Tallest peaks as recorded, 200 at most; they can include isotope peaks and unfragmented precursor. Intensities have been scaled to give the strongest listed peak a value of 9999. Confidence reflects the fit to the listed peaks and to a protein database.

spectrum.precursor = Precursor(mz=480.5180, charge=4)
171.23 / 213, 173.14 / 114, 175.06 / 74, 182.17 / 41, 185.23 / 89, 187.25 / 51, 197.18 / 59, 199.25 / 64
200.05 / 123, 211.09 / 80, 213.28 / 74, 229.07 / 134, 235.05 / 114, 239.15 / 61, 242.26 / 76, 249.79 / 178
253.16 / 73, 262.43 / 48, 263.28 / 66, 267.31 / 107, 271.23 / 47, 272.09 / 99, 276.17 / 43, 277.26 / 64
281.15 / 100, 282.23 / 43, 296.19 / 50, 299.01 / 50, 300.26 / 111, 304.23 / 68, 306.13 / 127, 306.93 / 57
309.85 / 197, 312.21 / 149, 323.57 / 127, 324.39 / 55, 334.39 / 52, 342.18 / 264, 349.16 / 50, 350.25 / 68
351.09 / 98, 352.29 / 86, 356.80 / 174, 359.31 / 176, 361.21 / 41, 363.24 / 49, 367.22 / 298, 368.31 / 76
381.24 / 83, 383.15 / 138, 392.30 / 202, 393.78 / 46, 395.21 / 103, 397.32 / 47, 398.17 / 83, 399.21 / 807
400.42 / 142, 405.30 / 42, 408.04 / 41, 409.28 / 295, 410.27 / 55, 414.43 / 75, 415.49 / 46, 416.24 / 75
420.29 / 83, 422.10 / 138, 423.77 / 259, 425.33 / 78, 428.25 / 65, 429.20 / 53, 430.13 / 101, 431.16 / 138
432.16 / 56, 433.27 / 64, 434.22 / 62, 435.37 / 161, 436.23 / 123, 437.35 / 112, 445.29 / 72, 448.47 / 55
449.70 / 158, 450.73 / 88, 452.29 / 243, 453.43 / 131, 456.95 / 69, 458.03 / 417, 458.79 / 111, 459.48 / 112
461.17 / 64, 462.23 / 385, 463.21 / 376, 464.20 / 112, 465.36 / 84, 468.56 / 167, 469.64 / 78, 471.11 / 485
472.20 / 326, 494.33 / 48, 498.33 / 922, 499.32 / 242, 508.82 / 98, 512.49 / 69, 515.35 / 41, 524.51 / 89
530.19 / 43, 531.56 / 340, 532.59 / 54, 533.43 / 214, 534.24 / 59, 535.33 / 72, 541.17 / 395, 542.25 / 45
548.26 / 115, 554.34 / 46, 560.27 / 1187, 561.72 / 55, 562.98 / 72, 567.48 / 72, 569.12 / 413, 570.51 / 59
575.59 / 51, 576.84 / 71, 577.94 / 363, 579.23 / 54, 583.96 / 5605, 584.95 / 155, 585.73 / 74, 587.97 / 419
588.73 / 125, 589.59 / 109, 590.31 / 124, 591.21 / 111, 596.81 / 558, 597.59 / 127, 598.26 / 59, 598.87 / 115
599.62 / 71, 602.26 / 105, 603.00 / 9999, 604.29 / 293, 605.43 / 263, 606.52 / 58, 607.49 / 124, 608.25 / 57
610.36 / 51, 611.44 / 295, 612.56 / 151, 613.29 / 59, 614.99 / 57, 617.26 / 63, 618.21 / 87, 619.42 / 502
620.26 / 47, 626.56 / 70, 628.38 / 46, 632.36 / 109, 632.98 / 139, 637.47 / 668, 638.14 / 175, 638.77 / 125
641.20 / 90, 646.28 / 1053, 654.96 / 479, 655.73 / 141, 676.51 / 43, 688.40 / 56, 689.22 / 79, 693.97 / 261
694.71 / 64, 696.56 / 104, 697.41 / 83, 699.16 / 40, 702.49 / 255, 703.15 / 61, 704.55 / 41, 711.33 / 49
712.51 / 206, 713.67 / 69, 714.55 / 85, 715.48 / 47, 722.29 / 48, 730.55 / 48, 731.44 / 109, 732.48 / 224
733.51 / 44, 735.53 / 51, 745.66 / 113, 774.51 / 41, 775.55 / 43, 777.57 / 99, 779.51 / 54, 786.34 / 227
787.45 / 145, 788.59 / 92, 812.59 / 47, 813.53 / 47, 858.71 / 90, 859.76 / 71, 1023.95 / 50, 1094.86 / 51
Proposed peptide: LGAGPHIVLYDATLVSHR
How sure: 0.99
Modified residues: none
Elemental formula: C87H139N25O24
Cleavages seen: 11 of 17
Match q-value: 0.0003
Protein: Endoglucanase (HNR31_000514, A0A7V9Z474)
Location: 256-273
Species: Thermaerobacillus caldiproteolyticus
Order not shown by the fragments: A3-H6, Y10-D11, S16-R18
Interpreted peaks: 171.23 b2; 399.21 y3; 498.33 y4; 499.32 y4 M+1; 531.56 y9^2+; 533.43 b6; 534.24 b6 M+1; 560.27 y15^3+ or b11-18^2+; 569.12 b11^2+; 583.96 y16^3+; 587.97 y10^2+; 603.00 y17^3+; 604.29 b12^2+; 611.44 y5; 612.56 y5 M+1; 637.47 y11^2+; 646.28 b7; 654.96 b13^2+; 693.97 y12^2+; 702.49 b14-18^2+; 712.51 y6; 713.67 y6 M+1

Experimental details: The sample analysed here came from Thermaerobacillus caldiproteolyticus. Recorded for this sample: strain: 1A02591; material: culture supernatant (secretome); medium: casein medium (0.3% casein, 0.2% yeast extract, artificial seawater, pH 7.5); time: 12 h growth at 55°C; extract: TCA/acetone precipitated proteins, trypsin digest; genome: JAEILW000000000. Protein cleavage by trypsin. Data were collected with CID fragmentation on LTQ Orbitrap Elite. Fragments were measured at unit resolution, so match them within 0.5 m/z.